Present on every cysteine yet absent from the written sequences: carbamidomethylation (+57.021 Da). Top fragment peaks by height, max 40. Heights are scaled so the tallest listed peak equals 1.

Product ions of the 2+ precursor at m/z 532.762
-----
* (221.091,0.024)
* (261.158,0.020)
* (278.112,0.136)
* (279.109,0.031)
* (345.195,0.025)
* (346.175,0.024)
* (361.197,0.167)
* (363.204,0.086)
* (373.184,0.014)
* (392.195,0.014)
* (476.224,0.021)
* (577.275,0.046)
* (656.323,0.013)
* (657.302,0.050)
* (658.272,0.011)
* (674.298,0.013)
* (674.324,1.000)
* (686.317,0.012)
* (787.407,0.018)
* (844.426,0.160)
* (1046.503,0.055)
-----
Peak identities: 361.197 = y2, 476.224 = y3, 577.275 = y4, 674.324 = y5, 787.407 = y6, 844.426 = y7, 221.091 = b2, 278.112 = b3, 657.302 = y5-NH3, 373.184 = b4-H2O, 686.317 = b7-H2O
Top candidate: GYGLPTDWR, 99%
Modified residues: none | Calculated monoisotopic mass: 1063.5087 Da | Explained intensity: 85% | Cleavages seen: 6 of 8 | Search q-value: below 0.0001 | From protein: DUF1353 domain-containing protein (CCNA_00218, A0A0H3C324) | Protein's organism: Caulobacter vibrioides

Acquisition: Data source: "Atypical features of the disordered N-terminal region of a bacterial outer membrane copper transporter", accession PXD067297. In terms of species, the sample is from Caulobacter vibrioides NA1000. Experimental condition: strain: NA1000; medium: PYE. Digestion of the proteins employed trypsin. Instrument for these spectra: timsTOF Pro.